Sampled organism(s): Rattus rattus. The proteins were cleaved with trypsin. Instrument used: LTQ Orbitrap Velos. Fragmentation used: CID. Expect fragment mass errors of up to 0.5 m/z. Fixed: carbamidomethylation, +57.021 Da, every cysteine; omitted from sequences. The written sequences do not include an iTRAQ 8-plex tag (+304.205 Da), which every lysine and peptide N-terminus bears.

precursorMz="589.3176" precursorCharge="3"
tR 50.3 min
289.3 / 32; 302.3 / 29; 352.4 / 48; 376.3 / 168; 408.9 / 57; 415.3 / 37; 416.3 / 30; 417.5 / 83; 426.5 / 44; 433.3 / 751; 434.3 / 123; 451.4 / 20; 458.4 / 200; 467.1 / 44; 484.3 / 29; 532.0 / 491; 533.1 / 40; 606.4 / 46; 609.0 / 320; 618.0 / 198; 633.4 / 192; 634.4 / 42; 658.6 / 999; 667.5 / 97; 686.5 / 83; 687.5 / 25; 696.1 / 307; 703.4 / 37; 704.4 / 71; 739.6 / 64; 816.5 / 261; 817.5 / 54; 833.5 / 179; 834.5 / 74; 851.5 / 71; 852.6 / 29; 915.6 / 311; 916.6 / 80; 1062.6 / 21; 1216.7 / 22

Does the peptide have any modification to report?
No modification to report.

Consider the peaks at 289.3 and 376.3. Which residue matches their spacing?
The interval measures 87.0 and matches serine (S), residue mass 87.0.

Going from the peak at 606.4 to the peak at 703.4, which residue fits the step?
Peak-to-peak difference 97.0; matches proline (P), residue mass 97.1.

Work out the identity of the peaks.
* 289.3 = y2
* 376.3 = y3
* 415.3 = y4-H2O
* 417.5 = y8-H2O++
* 426.5 = y8++
* 433.3 = y4
* 458.4 = b6++
* 532.0 = b7++
* 606.4 = b3
* 609.0 = b9-H2O++
* 618.0 = b9++
* 633.4 = y6
* 634.4 = y6 iso1
* 658.6 = b10-H2O++
* 696.1 = b11++
* 703.4 = b4
* 704.4 = y7
* 739.6 = b12++
* 816.5 = b5
* 817.5 = b5 iso1
* 833.5 = y8-H2O
* 851.5 = y8
* 852.6 = y8 iso1
* 915.6 = b6
* 916.6 = b6 iso1
* 1062.6 = b7
* 1216.7 = b9-H2O

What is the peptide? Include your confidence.
EGDPLVFATVGSNR [near certain, 99%]

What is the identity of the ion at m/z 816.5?
Assignment for m/z 816.5: b5, i.e. the first 5 residues (EGDPL), charge 1+.

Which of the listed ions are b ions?
b3, b4, b5, b6, b7, b9, b11 and b12.

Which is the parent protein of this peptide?
Polycomb protein EED (Eed, A0A8J8YPE2, Rattus norvegicus), residues 166 to 179.

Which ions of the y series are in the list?
y2, y3, y4, y6, y7 and y8.